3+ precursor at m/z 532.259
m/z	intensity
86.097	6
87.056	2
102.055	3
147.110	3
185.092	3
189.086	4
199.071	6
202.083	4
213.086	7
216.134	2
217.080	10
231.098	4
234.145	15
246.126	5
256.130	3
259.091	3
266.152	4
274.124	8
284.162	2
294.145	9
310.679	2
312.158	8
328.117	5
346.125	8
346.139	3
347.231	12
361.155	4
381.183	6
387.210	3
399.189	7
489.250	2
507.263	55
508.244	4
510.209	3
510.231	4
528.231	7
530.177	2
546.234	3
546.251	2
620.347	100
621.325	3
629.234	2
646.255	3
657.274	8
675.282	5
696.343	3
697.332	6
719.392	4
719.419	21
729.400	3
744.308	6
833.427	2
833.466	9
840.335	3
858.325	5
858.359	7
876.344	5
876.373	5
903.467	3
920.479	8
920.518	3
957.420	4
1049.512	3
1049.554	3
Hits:
#1 ETVSEESNVLC(+57.02)LSK | 99%
Modifications: carbamidomethylation on C11
Calculated monoisotopic mass: 1593.7556 Da
Share of listed intensity explained: 80%
Bonds covered: 10 of 13
From protein: Elongation factor 2 (EEF2, P13639)
Position in protein: 581-594
Observed mass: 1593.755 Da
What each peak is:
- imm. L/I, 86.097
- imm. N, 87.056
- a1, 102.055
- y1, 147.110
- SE-CO internal, 189.086
- SE-H2O internal, 199.071
- SN internal, 202.083
- b2-H2O, 213.086
- y2-H2O, 216.134
- SE internal, 217.080
- b2, 231.098
- y2, 234.145
- LC(+57.02)-CO internal, 246.126
- EE internal, 259.091
- LC(+57.02) internal, 274.124
- y5++, 310.679
- b3-H2O, 312.158
- SEE-H2O internal, 328.117
- SEE internal, 346.125
- y3, 347.231
- C(+57.02)LS internal, 361.155
- b4-H2O, 399.189
- y4-H2O, 489.250
- y4, 507.263
- b5-H2O, 528.231
- b5, 546.234
- y5, 620.347
- b6-H2O, 657.274
- b6, 675.282
- y6, 719.419
- b7-H2O, 744.308
- y7, 833.466
- b8-H2O, 858.359
- b8, 876.344
- y8-NH3, 903.467
- y8, 920.479
- b9-H2O, 957.420
- y9, 1049.512

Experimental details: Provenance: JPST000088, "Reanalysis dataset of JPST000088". The sample was prepared from Homo sapiens. The proteins had been digested by trypsin. Acquisition was done on TripleTOF 5600.